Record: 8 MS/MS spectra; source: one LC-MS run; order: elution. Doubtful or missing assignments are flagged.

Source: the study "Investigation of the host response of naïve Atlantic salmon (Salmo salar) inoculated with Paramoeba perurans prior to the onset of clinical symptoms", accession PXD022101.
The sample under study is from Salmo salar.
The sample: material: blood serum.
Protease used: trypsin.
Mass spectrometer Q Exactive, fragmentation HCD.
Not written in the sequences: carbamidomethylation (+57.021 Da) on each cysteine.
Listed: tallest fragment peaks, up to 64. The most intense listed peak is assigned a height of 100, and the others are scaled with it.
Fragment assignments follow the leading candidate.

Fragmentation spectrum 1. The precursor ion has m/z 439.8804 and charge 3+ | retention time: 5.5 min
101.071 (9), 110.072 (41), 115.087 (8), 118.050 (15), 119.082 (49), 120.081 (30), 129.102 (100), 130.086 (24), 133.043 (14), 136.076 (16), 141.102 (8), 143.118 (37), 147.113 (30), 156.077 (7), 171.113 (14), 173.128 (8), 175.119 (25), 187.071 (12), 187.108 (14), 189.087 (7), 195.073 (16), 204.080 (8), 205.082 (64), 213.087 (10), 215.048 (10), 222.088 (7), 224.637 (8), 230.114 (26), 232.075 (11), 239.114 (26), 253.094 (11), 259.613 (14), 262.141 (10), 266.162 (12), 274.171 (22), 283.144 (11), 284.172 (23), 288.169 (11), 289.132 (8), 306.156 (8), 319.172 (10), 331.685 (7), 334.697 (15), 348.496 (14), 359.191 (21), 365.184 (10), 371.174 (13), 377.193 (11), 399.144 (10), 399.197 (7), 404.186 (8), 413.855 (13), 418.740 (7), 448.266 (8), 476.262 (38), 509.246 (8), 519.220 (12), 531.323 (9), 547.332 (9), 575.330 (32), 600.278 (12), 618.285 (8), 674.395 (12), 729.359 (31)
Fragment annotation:
| m/z | ion |
|---|---|
| 147.113 | y1+ |
| 262.141 | y2+ |
| 359.191 | y3+ |
| 519.220 | y4+ |
| 729.359 | y6+ |
| 365.184 | y6++ |
| 509.246 | y8++ |
| 230.114 | b2+ |
| 129.102 | y1-H2O+ |
| 130.086 | y1-NH3+ |
| 600.278 | y10-NH3++ |
| 213.087 | b2-NH3+ |
| 283.144 | b3-H2O+ |
| 101.071 | immonium Q |
| 133.043 | immonium C(cam) |
First choice: TQACKPLCPDK (prob. 99%)
PTMs: only the fixed ones | Monoisotopic mass: 1316.6217 Da | Backbone bonds with an ion: 7 of 10 | Source protein: Alpha-2-HS-glycoprotein 1 (ahsg1, A0A1S3KKE9) | Taxon: Salmo salar

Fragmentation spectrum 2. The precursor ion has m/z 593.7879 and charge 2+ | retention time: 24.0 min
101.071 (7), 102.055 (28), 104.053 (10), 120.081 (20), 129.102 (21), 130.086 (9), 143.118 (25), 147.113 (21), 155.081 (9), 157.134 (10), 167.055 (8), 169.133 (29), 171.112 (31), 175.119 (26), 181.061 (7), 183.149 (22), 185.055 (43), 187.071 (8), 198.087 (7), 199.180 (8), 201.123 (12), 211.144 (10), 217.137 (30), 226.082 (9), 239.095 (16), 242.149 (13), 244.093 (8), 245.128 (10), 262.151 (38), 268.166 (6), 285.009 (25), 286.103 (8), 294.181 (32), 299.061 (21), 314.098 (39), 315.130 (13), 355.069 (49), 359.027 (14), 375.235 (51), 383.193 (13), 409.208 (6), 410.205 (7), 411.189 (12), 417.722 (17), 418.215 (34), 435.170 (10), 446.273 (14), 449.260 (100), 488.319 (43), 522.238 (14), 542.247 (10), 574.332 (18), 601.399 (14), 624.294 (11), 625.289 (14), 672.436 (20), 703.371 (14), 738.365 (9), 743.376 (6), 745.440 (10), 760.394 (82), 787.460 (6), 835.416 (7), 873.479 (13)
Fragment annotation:
| m/z | ion |
|---|---|
| 175.119 | y1+ |
| 262.151 | y2+ |
| 375.235 | y3+ |
| 446.273 | y4+ |
| 574.332 | y5+ |
| 703.371 | y6+ |
| 760.394 | y7+ |
| 873.479 | y8+ |
| 185.055 | b2+ |
| 314.098 | b3+ |
| 286.103 | a3+ |
| 315.130 | internal GEQ |
| 101.071 | immonium Q |
| 102.055 | immonium E |
First choice: SD[Dehydrated]EIGEQALSR (prob. 60%); S[Dehydrated]DEIGEQALSR (prob. 25%)
Same sequence; the site is what is uncertain.

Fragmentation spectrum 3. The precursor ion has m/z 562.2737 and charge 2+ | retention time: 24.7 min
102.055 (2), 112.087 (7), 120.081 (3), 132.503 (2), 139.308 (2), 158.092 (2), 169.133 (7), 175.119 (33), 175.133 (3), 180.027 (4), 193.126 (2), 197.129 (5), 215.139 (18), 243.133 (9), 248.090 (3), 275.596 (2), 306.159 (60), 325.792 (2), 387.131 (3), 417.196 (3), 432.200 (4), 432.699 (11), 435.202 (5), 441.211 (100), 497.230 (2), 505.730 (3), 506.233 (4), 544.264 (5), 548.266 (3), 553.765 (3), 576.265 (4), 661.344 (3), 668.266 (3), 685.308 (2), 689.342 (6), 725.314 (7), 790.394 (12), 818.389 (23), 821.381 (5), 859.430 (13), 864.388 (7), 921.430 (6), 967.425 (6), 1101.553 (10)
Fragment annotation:
| m/z | ion |
|---|---|
| 175.119 | y1+ |
| 306.159 | y2+ |
| 435.202 | y3+ |
| 441.211 | y7++ |
| 505.730 | y8++ |
| 243.133 | b2+ |
| 689.342 | b6+ |
| 818.389 | b7+ |
| 158.092 | y1-NH3+ |
| 668.266 | y5-NH3+ |
| 864.388 | y7-NH3+ |
| 432.699 | y7-NH3++ |
| 215.139 | a2+ |
| 790.394 | a7+ |
| 553.765 | p-NH3++ |
| 169.133 | internal PV-CO |
| 197.129 | internal PV |
| 576.265 | internal PVVE[Cation:Na]E |
| 102.055 | immonium E |
| 112.087 | immonium R-NH3 |
| 506.233 | y8++ iso1 |
First choice: IEPVVEEMR with a sodium ion in place of a proton (+21.982 Da); the site is not settled (prob. 90%)

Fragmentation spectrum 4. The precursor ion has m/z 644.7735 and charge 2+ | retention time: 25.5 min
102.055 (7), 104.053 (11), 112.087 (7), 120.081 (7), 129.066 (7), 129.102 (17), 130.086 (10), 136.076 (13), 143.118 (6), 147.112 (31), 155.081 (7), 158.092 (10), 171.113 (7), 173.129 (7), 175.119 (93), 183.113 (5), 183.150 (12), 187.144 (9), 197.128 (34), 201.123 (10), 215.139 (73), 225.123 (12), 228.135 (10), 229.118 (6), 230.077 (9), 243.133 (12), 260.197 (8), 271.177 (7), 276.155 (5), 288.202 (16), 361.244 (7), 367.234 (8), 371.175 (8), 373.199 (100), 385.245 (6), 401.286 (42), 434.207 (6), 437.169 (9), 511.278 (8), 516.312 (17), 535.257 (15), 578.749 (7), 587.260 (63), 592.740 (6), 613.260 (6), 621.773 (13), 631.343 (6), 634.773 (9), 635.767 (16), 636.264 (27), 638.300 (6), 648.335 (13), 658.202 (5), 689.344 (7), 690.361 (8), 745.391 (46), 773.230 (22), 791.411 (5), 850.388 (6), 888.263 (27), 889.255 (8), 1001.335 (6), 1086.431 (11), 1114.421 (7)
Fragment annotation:
| m/z | ion |
|---|---|
| 175.119 | y1+ |
| 288.202 | y2+ |
| 401.286 | y3+ |
| 516.312 | y4+ |
| 631.343 | y5+ |
| 587.260 | y9++ |
| 230.077 | b2+ |
| 658.202 | b5+ |
| 773.230 | b6+ |
| 888.263 | b7+ |
| 1001.335 | b8+ |
| 1114.421 | b9+ |
| 158.092 | y1-NH3+ |
| 271.177 | y2-NH3+ |
| 578.749 | y9-NH3++ |
| 1086.431 | a9+ |
| 635.767 | p-H2O++ |
| 636.264 | p-NH3++ |
| 112.087 | immonium R-NH3 |
| 136.076 | immonium Y |
First choice: DNYNEDDILR, carrying a sodium ion in place of a proton (+21.982 Da) at an undetermined site (prob. 90%)
Source protein: Complement factor H (LOC106595673, A0ABM3CBC1) | Taxon: Salmo salar

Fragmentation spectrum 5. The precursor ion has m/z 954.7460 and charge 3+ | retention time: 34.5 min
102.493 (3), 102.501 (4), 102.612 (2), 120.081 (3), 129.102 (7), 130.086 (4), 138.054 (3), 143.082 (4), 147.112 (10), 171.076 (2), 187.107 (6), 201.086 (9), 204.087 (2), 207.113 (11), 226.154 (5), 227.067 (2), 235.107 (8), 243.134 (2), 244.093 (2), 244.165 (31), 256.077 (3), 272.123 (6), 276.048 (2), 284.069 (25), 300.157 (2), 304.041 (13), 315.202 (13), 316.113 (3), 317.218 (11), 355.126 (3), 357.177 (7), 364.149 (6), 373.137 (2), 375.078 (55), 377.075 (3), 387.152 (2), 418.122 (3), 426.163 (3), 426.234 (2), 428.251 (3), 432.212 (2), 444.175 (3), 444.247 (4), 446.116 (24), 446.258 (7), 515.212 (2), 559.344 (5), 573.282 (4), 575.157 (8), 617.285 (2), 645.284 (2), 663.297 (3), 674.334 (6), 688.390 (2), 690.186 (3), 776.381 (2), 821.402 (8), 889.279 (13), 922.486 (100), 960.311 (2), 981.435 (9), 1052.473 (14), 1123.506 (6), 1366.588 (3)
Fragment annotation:
| m/z | ion |
|---|---|
| 147.112 | y1+ |
| 244.165 | y2+ |
| 315.202 | y3+ |
| 444.247 | y4+ |
| 573.282 | y5+ |
| 674.334 | y6+ |
| 821.402 | y7+ |
| 981.435 | y8+ |
| 1052.473 | y9+ |
| 1123.506 | y10+ |
| 129.102 | y1-H2O+ |
| 130.086 | y1-NH3+ |
| 226.154 | y2-H2O+ |
| 426.234 | y4-H2O+ |
| 617.285 | y11-H2O++ |
| 272.123 | internal AAE |
| 316.113 | internal AED |
| 355.126 | internal EDQ-H2O |
| 373.137 | internal EDQ |
| 387.152 | internal AAED |
| 444.175 | internal AEDQ |
| 120.081 | immonium F |
First choice: YHTMKDKCCAAEDQAACFTEEAPK as its M+1 isotope (prob. 90%)
PTMs: only the fixed ones | Monoisotopic mass: 2860.1925 Da | Backbone bonds with an ion: 10 of 23 | Source protein: Albumin 2 (alb2, Q03156) | Taxon: Salmo salar

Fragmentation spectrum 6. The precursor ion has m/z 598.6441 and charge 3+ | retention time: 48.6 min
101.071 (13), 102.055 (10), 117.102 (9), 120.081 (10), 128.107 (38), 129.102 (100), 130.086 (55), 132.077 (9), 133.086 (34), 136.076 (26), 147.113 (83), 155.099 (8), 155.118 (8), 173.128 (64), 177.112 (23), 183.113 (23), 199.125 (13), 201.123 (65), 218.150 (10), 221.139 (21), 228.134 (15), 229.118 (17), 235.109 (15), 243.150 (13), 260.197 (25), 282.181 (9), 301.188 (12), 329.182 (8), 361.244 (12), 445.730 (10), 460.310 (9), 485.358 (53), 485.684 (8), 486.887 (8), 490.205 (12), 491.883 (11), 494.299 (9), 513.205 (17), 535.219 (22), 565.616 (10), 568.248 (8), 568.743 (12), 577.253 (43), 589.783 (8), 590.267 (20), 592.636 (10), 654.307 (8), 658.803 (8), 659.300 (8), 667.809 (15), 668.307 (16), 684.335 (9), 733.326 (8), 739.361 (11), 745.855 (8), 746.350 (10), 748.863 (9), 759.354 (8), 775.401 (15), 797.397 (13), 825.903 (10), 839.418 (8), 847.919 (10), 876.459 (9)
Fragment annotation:
| m/z | ion |
|---|---|
| 147.113 | y1+ |
| 260.197 | y2+ |
| 361.244 | y3+ |
| 460.310 | y4+ |
| 797.397 | y7+ |
| 847.919 | y16++ |
| 201.123 | b2+ |
| 129.102 | y1-H2O+ |
| 130.086 | y1-NH3+ |
| 739.361 | y14-NH3++ |
| 839.418 | y16-NH3++ |
| 183.113 | b2-H2O+ |
| 282.181 | b3-H2O+ |
| 173.128 | a2+ |
| 592.636 | p-H2O+++ |
| 329.182 | internal TVQ |
| 101.071 | immonium Q |
| 102.055 | immonium E |
First choice: VTVQQGSPVTEGEVTLK with a sodium ion in place of a proton (+21.982 Da); the site is not settled (prob. 40%)

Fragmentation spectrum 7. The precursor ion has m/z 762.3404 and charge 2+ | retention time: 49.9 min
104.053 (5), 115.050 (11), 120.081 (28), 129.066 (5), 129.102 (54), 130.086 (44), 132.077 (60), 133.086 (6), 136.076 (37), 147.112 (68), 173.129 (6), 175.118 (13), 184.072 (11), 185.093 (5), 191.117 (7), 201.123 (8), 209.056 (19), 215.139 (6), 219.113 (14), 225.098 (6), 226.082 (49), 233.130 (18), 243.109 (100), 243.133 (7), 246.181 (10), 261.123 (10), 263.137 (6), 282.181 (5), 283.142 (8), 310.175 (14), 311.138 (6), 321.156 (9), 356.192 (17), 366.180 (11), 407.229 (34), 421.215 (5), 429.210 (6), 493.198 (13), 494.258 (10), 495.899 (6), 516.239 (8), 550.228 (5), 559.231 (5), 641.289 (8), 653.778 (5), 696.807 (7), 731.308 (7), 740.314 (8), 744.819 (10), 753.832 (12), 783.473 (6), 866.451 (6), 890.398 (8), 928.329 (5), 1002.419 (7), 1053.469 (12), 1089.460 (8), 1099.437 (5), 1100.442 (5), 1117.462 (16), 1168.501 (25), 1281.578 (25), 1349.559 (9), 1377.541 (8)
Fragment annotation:
| m/z | ion |
|---|---|
| 147.112 | y1+ |
| 310.175 | y2+ |
| 407.229 | y3+ |
| 494.258 | y4+ |
| 516.239 | y8++ |
| 1168.501 | y9+ |
| 1281.578 | y10+ |
| 641.289 | y10++ |
| 243.109 | b2+ |
| 356.192 | b3+ |
| 493.198 | b4+ |
| 1117.462 | b9+ |
| 129.102 | y1-H2O+ |
| 130.086 | y1-NH3+ |
| 696.807 | y11-NH3++ |
| 225.098 | b2-H2O+ |
| 226.082 | b2-NH3+ |
| 1099.437 | b9-H2O+ |
| 1100.442 | b9-NH3+ |
| 1089.460 | a9+ |
| 753.832 | p-NH3++ |
| 173.129 | internal IS-CO |
| 185.093 | internal SP |
| 201.123 | internal IS |
| 233.130 | internal PY-CO |
| 261.123 | internal PY |
| 136.076 | immonium Y |
First choice: NQIDYTCISPYK with a sodium ion in place of a proton (+21.982 Da) (unlocalised) (prob. 90%)
Source protein: Complement factor H (LOC106595673, A0ABM3CBC1) | Taxon: Salmo salar

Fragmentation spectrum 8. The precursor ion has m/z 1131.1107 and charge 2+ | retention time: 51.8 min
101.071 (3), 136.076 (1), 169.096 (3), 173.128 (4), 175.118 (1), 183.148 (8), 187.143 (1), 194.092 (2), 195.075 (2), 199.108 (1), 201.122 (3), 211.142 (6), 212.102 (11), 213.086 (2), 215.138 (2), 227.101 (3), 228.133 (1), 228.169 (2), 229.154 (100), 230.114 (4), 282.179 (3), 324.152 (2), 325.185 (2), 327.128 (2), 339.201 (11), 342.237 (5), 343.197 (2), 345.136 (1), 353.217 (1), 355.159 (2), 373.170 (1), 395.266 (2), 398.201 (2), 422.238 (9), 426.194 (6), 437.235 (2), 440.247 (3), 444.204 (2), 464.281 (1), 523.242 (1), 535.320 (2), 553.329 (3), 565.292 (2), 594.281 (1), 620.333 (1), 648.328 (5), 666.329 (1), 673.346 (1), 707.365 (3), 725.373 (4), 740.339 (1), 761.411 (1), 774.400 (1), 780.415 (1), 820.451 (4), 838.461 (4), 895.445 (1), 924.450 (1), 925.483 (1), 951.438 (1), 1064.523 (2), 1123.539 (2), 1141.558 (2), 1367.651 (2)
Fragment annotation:
| m/z | ion |
|---|---|
| 229.154 | y2+ |
| 342.237 | y3+ |
| 201.122 | b2+ |
| 373.170 | b4+ |
| 444.204 | b5+ |
| 725.373 | b8+ |
| 838.461 | b9+ |
| 925.483 | b10+ |
| 1141.558 | b12+ |
| 1367.651 | b14+ |
| 211.142 | y2-H2O+ |
| 355.159 | b4-H2O+ |
| 426.194 | b5-H2O+ |
| 523.242 | b6-H2O+ |
| 594.281 | b7-H2O+ |
| 707.365 | b8-H2O+ |
| 820.451 | b9-H2O+ |
| 1123.539 | b12-H2O+ |
| 173.128 | a2+ |
| 169.096 | internal AP |
| 187.143 | internal TL-CO |
| 199.108 | internal EP-CO |
| 212.102 | internal QT-H2O |
| 215.138 | internal TL |
| 227.101 | internal EP |
| 230.114 | internal QT |
| 282.179 | internal PAL |
| 324.152 | internal PEP |
| 325.185 | internal IQT-H2O |
| 339.201 | internal PIQ |
| 343.197 | internal IQT |
| 353.217 | internal APAL |
| 437.235 | internal PEPI |
| 440.247 | internal PIQT |
| 553.329 | internal PIQTL |
| 565.292 | internal PEPIQ |
| 101.071 | immonium Q |
First choice: TVGDAPALLSSEPEPIQTLIPL (prob. 90%)
PTMs: none | Monoisotopic mass: 2260.2202 Da | Backbone bonds with an ion: 10 of 21 | Source protein: Complement component C9 (c9, A0A1S3LT49) | Taxon: Salmo salar